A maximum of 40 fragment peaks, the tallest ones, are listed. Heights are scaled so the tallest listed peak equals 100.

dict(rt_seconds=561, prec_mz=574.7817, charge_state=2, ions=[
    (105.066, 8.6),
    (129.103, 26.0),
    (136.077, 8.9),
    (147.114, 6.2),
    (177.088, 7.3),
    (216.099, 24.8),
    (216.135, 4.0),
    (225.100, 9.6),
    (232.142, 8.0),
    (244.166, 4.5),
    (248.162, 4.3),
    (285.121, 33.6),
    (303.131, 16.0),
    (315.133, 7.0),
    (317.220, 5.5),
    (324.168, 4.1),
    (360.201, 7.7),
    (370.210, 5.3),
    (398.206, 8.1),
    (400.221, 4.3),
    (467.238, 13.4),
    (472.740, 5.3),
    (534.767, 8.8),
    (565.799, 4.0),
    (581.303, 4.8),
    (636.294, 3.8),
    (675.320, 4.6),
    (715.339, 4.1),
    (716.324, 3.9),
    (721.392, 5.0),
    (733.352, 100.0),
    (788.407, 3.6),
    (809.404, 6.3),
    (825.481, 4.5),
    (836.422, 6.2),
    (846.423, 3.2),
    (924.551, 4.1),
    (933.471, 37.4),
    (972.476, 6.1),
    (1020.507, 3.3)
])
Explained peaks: y2 at 232.142, y6 at 636.294, y7 at 733.352, y9 at 933.471, y9 2+ at 467.238, b2 at 216.099, b3 at 303.131, y7-H2O at 715.339, y7-NH3 at 716.324, b3-H2O at 285.121, b4-H2O at 398.206
Candidate: SQSIPSTTDGR - 99%
Molecular formula: C45H77N15O20
Calculated monoisotopic mass: 1147.5469 Da
Precursor mass error: +1.7 ppm
Observed mass: 1147.549 Da

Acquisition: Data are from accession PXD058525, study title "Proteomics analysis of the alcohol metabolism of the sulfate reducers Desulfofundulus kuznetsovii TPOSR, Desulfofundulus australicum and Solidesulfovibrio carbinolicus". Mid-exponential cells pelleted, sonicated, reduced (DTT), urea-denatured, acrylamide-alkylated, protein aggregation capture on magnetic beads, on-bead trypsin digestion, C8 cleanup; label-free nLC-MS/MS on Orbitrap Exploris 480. Proteolysis: trypsin. Fragmentation by HCD; spectra measured on Orbitrap Exploris 480.